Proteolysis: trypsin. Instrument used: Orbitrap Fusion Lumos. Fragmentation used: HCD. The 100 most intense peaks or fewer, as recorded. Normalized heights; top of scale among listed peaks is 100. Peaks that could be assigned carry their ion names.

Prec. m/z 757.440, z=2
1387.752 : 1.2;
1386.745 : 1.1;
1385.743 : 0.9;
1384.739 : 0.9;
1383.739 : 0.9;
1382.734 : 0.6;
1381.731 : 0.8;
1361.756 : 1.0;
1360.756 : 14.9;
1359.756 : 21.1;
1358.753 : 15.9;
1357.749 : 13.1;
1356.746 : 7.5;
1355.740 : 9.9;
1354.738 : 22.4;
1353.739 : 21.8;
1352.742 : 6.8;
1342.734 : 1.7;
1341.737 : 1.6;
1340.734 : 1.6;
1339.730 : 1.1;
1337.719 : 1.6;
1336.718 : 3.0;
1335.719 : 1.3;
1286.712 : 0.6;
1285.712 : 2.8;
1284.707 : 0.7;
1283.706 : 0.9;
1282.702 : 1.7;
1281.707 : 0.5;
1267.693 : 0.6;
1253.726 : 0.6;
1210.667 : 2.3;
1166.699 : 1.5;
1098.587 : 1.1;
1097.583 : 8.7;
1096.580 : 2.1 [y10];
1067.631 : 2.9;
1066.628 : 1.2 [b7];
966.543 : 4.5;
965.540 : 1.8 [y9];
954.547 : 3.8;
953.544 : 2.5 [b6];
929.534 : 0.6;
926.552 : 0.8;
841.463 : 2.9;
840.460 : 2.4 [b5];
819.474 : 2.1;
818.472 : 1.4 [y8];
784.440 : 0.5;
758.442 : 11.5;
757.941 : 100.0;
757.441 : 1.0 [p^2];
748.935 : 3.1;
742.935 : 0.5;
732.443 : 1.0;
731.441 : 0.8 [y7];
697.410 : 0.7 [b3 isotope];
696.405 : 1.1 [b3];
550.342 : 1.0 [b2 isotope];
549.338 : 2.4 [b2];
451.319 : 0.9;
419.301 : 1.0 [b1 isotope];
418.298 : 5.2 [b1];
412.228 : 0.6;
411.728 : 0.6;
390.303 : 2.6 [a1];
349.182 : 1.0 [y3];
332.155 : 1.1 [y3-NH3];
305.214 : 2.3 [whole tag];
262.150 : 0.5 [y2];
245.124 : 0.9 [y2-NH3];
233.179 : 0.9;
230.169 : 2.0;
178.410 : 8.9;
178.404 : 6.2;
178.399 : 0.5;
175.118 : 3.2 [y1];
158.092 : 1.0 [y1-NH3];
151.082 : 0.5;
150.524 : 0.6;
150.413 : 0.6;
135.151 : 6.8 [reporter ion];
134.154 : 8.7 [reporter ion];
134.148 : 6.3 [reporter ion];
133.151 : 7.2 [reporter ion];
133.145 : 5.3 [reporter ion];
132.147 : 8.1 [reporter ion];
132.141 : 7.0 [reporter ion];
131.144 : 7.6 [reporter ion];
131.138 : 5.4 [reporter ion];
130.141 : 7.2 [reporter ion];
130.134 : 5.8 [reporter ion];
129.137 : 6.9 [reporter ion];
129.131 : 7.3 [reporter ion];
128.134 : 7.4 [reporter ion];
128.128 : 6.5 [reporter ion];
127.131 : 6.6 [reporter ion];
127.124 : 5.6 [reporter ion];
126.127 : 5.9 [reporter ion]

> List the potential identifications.
- [TMTpro]-LMFSGLLVSSR - 99%

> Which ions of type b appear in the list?
b1, b2, b3, b5, b6 and b7.